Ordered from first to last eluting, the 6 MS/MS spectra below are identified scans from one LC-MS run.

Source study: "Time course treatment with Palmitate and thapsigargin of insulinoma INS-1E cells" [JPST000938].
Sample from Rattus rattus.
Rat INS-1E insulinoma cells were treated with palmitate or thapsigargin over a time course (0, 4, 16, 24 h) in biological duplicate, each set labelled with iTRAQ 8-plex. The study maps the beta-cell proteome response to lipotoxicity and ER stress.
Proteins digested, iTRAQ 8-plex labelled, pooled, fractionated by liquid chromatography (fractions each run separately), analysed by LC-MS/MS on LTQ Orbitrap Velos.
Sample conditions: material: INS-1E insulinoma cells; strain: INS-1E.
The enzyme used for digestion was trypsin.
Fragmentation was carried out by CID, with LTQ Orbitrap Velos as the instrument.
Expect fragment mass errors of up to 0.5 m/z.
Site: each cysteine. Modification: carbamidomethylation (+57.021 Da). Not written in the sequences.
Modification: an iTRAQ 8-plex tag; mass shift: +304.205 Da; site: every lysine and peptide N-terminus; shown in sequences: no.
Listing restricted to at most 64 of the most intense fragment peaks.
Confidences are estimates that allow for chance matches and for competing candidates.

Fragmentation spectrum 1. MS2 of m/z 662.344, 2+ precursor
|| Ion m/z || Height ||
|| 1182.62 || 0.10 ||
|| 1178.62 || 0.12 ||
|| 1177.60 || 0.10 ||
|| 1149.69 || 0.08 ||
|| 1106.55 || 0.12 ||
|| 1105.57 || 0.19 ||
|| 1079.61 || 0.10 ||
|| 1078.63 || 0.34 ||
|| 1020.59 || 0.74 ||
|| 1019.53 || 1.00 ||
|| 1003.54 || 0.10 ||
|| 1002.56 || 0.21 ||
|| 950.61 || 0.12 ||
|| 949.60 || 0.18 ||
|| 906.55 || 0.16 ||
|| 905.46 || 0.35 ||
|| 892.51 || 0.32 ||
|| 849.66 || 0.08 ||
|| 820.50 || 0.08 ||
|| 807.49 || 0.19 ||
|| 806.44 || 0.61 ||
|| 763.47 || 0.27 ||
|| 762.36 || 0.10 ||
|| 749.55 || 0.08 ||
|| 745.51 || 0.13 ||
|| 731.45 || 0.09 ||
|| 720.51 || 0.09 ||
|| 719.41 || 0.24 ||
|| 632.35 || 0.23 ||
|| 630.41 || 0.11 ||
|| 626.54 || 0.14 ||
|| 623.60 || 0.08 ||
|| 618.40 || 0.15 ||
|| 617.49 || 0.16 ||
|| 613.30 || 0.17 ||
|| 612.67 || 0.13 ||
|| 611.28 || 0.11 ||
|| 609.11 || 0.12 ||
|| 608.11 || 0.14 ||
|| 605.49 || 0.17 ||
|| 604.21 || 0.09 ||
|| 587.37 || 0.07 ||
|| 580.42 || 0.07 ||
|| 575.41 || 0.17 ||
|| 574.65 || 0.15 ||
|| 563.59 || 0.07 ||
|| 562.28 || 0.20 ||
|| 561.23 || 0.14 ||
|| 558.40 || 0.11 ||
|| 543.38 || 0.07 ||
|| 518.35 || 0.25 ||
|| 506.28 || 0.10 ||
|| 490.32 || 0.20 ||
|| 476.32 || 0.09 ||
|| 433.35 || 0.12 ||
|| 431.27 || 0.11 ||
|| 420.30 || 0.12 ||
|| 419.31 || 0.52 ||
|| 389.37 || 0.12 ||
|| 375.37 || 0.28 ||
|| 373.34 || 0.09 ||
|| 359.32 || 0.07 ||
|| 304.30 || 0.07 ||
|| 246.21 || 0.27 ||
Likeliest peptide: NVSSAGEEAR
Match confidence: 0.99
Cleavages seen: 9 of 9
Residues the ladder does not order: none
Explained peaks: [(246.21, "y2+"), (375.37, "y3+"), (419.31, "b1+"), (420.30, "b1+ isotope"), (490.32, "a2+"), (518.35, "b2+"), (543.38, "y5-H2O+"), (561.23, "y5+"), (587.37, "b3-H2O+"), (605.49, "b3+"), (632.35, "y6+"), (719.41, "y7+"), (720.51, "y7+ isotope"), (745.51, "b5-H2O+"), (763.47, "b5+"), (806.44, "y8+"), (807.49, "y8+ isotope"), (820.50, "b6+"), (905.46, "y9+"), (906.55, "y9+ isotope"), (949.60, "b7+"), (950.61, "b7+ isotope"), (1078.63, "b8+"), (1079.61, "b8+ isotope"), (1149.69, "b9+")]

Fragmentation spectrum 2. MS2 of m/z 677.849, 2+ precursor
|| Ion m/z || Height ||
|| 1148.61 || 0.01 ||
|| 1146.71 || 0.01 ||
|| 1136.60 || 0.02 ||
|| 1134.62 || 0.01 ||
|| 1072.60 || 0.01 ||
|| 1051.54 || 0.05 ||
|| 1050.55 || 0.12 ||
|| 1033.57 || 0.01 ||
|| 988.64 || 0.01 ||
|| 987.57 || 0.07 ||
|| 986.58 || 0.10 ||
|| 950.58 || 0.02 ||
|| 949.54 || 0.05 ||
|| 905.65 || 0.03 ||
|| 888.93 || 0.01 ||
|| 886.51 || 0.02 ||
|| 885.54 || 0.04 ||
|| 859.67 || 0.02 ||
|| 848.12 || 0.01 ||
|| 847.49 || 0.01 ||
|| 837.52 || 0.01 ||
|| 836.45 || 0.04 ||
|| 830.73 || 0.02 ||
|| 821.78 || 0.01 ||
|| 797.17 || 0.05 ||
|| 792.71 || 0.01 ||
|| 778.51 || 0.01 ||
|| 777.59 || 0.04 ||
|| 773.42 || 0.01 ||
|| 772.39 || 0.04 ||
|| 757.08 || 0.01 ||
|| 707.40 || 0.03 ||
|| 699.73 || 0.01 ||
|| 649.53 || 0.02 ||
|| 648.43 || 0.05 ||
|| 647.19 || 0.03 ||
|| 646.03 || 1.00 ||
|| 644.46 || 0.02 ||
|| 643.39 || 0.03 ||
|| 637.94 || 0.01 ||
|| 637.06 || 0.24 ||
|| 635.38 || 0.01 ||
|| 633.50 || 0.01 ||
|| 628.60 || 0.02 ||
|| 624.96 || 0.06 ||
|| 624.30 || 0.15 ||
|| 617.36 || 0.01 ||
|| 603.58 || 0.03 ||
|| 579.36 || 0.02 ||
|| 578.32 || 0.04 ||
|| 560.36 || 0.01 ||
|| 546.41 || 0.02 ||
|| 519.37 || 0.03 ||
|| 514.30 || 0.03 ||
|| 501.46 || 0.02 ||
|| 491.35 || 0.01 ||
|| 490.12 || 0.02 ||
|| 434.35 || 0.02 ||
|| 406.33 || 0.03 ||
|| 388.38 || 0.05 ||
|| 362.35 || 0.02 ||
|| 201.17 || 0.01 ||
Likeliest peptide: TIEEQM[+15.9949]QR
Match confidence: 0.90
Cleavages seen: 5 of 7
Residues the ladder does not order: M6-R8
Explained peaks: [(406.33, "b1+"), (519.37, "b2+"), (578.32, "y4+"), (648.43, "b3+"), (649.53, "b3+ isotope"), (707.40, "y5+"), (777.59, "b4+"), (778.51, "b4+ isotope"), (836.45, "y6+"), (837.52, "y6+ isotope"), (905.65, "b5+"), (949.54, "y7+"), (950.58, "y7+ isotope")]

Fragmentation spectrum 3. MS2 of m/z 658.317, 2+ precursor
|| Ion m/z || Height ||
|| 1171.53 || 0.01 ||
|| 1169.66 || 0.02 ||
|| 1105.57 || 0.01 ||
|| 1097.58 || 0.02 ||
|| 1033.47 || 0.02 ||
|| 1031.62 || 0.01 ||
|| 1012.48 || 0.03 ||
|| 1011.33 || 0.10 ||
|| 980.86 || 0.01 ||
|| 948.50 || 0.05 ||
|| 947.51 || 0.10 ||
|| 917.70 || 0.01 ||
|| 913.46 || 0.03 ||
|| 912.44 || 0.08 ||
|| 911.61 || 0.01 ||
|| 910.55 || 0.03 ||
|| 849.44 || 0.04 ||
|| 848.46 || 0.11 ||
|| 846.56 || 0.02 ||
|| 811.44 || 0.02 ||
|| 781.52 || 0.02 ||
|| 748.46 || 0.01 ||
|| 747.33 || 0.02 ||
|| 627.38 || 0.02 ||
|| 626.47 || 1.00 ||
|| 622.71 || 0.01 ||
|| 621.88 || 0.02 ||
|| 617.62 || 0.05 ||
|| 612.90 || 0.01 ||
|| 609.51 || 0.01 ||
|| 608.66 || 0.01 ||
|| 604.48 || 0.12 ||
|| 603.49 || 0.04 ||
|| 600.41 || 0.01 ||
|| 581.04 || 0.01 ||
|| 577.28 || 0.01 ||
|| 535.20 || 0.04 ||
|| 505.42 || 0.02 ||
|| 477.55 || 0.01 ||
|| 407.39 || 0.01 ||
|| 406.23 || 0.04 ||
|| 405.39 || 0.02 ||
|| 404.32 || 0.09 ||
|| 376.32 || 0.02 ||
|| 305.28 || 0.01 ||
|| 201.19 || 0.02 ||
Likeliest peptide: VTM[+15.9949]EEACR
Match confidence: 0.90
Cleavages seen: 3 of 7
Residues the ladder does not order: T2-E4, A6-R8
Explained peaks: [(404.32, "b1+"), (405.39, "b1+ isotope"), (406.23, "y3+"), (407.39, "y3+ isotope"), (535.20, "y4+"), (781.52, "b4+"), (910.55, "b5+"), (911.61, "b5+ isotope"), (912.44, "y7+"), (913.46, "y7+ isotope")]

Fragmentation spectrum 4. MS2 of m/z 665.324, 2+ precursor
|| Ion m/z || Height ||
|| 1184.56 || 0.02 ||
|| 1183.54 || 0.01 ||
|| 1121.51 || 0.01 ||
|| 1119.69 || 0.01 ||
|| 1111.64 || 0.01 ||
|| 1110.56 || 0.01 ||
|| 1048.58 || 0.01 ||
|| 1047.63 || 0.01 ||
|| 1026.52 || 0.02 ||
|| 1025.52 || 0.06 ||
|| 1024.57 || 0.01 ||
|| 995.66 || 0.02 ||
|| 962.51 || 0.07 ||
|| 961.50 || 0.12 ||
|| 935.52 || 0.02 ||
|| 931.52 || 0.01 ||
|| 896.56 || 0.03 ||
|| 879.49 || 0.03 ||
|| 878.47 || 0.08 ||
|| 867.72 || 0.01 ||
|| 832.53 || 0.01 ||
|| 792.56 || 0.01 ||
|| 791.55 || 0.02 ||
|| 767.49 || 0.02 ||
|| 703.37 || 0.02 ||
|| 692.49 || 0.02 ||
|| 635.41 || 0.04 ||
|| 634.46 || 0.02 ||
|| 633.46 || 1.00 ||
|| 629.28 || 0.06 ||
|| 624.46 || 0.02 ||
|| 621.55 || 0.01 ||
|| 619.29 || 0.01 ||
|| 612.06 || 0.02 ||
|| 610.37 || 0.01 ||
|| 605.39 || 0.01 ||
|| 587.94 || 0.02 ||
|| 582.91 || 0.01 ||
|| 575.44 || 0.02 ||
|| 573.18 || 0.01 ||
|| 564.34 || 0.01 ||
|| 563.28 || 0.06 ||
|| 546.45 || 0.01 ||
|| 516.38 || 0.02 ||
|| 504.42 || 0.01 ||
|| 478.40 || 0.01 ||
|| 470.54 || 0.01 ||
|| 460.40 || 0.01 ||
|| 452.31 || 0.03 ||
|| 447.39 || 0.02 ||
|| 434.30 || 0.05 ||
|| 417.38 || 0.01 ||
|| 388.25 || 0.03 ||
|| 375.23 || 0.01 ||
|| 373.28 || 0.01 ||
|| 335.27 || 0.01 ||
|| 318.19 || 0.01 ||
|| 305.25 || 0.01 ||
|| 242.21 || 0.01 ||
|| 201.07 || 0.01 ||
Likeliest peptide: M[+15.9949]SVEEVCR
Match confidence: 0.90
Cleavages seen: 5 of 7
Residues the ladder does not order: S2-V3, C7-R8
Explained peaks: [(434.30, "y3+"), (452.31, "b1+"), (563.28, "y4+"), (564.34, "y4+ isotope"), (692.49, "y5+"), (896.56, "b5+"), (995.66, "b6+")]

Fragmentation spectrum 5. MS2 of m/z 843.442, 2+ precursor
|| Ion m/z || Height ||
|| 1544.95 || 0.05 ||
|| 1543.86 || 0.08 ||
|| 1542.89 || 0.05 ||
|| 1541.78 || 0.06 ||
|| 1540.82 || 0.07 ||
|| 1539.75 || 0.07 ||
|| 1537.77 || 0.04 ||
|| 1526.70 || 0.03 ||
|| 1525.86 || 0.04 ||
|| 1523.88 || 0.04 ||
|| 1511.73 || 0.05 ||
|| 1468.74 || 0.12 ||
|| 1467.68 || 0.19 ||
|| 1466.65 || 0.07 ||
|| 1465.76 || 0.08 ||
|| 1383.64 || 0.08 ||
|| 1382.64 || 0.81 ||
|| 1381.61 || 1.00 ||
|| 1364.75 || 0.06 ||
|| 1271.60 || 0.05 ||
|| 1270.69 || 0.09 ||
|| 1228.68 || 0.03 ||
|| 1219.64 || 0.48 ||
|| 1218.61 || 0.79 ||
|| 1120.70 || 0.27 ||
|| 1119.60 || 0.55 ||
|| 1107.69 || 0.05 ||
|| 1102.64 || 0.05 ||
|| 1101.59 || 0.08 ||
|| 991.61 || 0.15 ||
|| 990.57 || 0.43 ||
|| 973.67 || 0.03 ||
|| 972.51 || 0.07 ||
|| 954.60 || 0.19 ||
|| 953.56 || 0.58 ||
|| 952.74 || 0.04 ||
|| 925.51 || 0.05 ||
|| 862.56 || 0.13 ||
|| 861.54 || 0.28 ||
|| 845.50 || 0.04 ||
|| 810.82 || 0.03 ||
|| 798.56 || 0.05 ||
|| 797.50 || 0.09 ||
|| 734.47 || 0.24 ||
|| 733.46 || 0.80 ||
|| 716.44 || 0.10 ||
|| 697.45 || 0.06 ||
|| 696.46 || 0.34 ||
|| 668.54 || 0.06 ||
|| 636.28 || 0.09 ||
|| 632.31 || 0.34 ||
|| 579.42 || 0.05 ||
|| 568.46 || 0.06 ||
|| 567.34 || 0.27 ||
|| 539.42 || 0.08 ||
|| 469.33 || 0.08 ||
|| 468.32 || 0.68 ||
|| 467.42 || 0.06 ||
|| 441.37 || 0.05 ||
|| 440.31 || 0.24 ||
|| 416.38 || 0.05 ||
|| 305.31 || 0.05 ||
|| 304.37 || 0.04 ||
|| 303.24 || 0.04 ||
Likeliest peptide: YVEEQPGYLQR
Match confidence: 0.99
Cleavages seen: 10 of 10
Residues the ladder does not order: none
Explained peaks: [(303.24, "y2+"), (416.38, "y3+"), (440.31, "a1+"), (468.32, "b1+"), (469.33, "b1+ isotope"), (539.42, "a2+"), (567.34, "b2+"), (568.46, "b2+ isotope"), (579.42, "y4+"), (636.28, "y5+"), (668.54, "a3+"), (696.46, "b3+"), (697.45, "b3+ isotope"), (716.44, "y6-NH3+"), (733.46, "y6+"), (734.47, "y6+ isotope"), (797.50, "a4+"), (861.54, "y7+"), (862.56, "y7+ isotope"), (925.51, "a5+"), (953.56, "b5+"), (954.60, "b5+ isotope"), (972.51, "y8-H2O+"), (973.67, "y8-H2O+ isotope"), (990.57, "y8+"), (991.61, "y8+ isotope"), (1101.59, "y9-H2O+"), (1107.69, "b7+"), (1119.60, "y9+"), (1120.70, "y9+ isotope"), (1218.61, "y10+"), (1219.64, "y10+ isotope"), (1270.69, "b8+"), (1271.60, "b8+ isotope"), (1511.73, "b10+")]

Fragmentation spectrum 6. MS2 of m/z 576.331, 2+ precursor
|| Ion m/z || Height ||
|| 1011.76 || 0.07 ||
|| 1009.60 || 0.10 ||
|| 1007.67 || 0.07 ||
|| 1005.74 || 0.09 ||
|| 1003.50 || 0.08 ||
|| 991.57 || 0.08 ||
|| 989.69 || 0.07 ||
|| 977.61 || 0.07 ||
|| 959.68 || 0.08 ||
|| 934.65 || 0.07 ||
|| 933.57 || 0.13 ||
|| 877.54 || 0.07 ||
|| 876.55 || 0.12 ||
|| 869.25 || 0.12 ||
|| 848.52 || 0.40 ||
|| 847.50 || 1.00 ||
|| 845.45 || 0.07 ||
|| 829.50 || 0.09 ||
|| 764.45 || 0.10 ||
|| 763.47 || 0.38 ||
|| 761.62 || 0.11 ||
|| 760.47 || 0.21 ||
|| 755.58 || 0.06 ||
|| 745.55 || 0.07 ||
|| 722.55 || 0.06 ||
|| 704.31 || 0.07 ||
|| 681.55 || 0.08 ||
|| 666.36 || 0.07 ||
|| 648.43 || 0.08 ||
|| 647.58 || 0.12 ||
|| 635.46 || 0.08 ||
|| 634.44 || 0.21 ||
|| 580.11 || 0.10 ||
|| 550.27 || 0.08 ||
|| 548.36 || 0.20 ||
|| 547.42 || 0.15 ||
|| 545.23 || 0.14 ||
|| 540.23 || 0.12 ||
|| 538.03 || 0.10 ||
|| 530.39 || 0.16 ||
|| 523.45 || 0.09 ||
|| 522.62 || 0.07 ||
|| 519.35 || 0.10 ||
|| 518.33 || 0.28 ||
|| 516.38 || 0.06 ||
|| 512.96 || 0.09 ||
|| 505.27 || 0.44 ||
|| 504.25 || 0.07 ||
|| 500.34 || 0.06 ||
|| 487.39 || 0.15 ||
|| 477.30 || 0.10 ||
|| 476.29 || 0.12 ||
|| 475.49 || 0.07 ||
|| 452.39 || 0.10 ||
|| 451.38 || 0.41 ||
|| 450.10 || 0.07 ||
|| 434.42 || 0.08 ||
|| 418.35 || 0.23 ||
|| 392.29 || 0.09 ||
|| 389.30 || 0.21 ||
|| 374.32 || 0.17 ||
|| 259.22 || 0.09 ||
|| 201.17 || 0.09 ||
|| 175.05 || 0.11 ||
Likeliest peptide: SLEELTR
Match confidence: 0.99
Cleavages seen: 6 of 6
Residues the ladder does not order: none
Explained peaks: [(175.05, "y1+"), (259.22, "y2-NH3+"), (389.30, "y3+"), (392.29, "b1+"), (487.39, "b2-H2O+"), (500.34, "y4-H2O+"), (505.27, "b2+"), (518.33, "y4+"), (519.35, "y4+ isotope"), (634.44, "b3+"), (635.46, "b3+ isotope"), (745.55, "b4-H2O+"), (760.47, "y6+"), (761.62, "y6+ isotope"), (763.47, "b4+"), (764.45, "b4+ isotope"), (876.55, "b5+"), (877.54, "b5+ isotope"), (959.68, "b6-H2O+"), (977.61, "b6+")]